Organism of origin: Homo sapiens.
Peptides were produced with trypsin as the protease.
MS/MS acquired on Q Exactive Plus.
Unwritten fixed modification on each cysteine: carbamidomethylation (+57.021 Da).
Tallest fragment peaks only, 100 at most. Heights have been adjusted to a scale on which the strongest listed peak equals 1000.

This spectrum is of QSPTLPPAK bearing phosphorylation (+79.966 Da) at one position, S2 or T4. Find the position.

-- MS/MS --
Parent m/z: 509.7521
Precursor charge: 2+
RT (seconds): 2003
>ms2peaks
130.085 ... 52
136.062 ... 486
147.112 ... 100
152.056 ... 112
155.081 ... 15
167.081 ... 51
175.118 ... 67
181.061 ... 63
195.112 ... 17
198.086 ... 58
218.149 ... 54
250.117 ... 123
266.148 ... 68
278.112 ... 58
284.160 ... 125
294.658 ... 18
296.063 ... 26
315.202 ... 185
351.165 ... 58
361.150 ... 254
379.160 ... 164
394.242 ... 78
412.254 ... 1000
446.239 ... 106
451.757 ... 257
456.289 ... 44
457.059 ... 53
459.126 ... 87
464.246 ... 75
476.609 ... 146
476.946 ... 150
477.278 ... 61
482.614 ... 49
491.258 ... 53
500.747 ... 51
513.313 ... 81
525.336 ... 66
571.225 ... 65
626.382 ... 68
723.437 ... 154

The signal assigned to b2 at 296.063, y6 at 626.382 and y7 at 723.437 is compatible with S2 and not with T4. Result: site S2, QS(+79.97)PTLPPAK.

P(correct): 0.99
Peaks accounted for: 147.112 y1, 218.149 y2, 315.202 y3, 412.254 y4, 525.336 y5, 626.382 y6, 723.437 y7, 296.063 b2, 130.085 y1-17, 394.242 y4-18, 198.086 b2-98, 500.747 p-18^2, 266.148 internal PPA